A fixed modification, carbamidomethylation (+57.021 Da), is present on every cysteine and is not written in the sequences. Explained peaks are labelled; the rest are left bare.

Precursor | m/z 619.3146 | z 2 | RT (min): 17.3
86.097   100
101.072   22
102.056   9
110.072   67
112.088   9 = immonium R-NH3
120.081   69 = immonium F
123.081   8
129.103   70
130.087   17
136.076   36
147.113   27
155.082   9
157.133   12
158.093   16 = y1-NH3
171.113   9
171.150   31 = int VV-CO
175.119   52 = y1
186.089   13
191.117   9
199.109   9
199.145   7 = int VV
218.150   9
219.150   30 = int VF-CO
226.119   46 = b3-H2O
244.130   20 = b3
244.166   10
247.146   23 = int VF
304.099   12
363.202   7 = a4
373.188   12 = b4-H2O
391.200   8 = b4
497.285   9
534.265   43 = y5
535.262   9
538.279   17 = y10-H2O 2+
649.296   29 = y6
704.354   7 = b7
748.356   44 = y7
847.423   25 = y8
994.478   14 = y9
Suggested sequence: GSVFVVDSGNTR (confidence 99%)
Modifications: none | Formula: C52H84N16O19 | Calculated monoisotopic mass: 1236.6099 Da | Mass error: +3.9 ppm | Intensity explained: 52% | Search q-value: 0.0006 | Species: Nitrospira moscoviensis | Observed mass: 1236.615 Da | Stretches of unproven order: G1-V3, S8-T11

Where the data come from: Source organism: Nitrospira moscoviensis. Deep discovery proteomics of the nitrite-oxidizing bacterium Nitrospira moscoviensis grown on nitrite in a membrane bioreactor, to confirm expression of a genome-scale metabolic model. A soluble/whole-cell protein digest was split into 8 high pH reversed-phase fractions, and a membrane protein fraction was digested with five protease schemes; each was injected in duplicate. Experimental condition: strain: M-1; genome: NZ_CP011801.1; material: cells; medium: NOB mineral salts medium with nitrite; setting: membrane bioreactor, steady state; extract: membrane protein fraction (DDM solubilised). enzyme=trypsin. Instrument = Q Exactive.